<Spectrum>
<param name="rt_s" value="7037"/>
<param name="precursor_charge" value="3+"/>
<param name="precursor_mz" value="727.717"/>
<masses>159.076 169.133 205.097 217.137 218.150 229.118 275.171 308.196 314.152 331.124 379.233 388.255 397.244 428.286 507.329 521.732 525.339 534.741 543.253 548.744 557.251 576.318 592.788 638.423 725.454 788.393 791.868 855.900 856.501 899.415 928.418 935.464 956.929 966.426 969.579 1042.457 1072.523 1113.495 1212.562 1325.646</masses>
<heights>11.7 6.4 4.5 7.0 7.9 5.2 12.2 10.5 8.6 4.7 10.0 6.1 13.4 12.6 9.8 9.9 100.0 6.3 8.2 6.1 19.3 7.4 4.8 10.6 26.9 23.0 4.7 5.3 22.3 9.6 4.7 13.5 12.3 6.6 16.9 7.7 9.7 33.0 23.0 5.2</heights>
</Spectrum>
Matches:
  FGLETGHDANAVLMSLPPLAK (very strong, 99%)
Modified residues: none; Molecular formula: C98H157N25O29S; Bond coverage: 11 of 20; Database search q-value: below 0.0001; From protein: coproporphyrinogen oxidase (hemF, Q5LMB0); Precursor neutral mass: 2180.129 Da
Fragment matches:
y5: 525.339
b11: 1113.495
y7: 725.454
b12: 1212.562
y8: 856.501
b11++: 557.251
y9: 969.579
y4: 428.286
y6: 638.423
int(LPP): 308.196
int(PPLA): 379.233
b10++: 521.732
y2: 218.150
b10: 1042.457
b13: 1325.646
b9: 928.418
b2: 205.097
Further peaks fit a co-eluting peptide: SAIDSGAFDTFHFPDGMIGAK (3+, m/z 728.67): b2 159.076, y3 275.171, y4 388.255, y6 576.318, y8 788.393, y9 935.464, y10 1072.523

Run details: The study's record names Alteromonas macleodii and Ruegeria pomeroyi DSS-3. Sample conditions: strain: DSS-3; material: cells; medium: acetate. Enzyme: trypsin. Acquisition was done on Orbitrap Fusion.